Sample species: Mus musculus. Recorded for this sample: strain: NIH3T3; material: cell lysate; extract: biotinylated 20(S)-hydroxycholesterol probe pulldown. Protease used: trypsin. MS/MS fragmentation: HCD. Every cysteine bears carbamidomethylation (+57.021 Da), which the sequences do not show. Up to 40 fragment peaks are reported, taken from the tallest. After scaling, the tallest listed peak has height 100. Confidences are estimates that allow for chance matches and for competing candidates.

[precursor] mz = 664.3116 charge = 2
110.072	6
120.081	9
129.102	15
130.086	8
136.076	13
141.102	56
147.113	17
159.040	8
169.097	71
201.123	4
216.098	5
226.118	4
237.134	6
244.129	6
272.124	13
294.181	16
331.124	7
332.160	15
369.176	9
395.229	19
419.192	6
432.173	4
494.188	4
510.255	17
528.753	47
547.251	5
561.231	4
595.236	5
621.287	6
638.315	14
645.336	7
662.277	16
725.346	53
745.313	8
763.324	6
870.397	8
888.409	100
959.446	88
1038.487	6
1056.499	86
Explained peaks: 147.11 = y1 +K, 294.18 = y2 +F, 395.23 = y3 +T, 510.26 = y4 +D, 638.32 = y5 +Q, 725.35 = y6 +S, 888.41 = y7 +Y, 959.45 = y8 +A, 1056.50 = y9 +P, 528.75 = y9^2, 159.04 = b1 +[Carbamyl]-D, 272.12 = b2 +I, 369.18 = b3 +P, 129.10 = y1-18, 130.09 = y1-17, 621.29 = y5-17, 870.40 = y7-18, 1038.49 = y9-18, 244.13 = a2, 141.10 = internal PA-28, 169.10 = internal PA, 216.10 = internal SQ, 331.12 = internal SQD, 332.16 = internal PAY, 419.19 = internal PAYS, 432.17 = internal SQDT, 494.19 = internal YSQD, 547.25 = internal PAYSQ, 662.28 = internal PAYSQD, 120.08 = immonium F, 136.08 = immonium Y
Candidates, best first:
1) [Carbamyl]-DIPAYSQDTFK [0.90]
Formula: C59H86N14O21; Monoisotopic mass: 1326.6092 Da; Precursor error: -0.4 ppm; Bonds covered: 10 of 10; Precursor neutral mass: 1326.609 Da; Residues the ladder does not order: none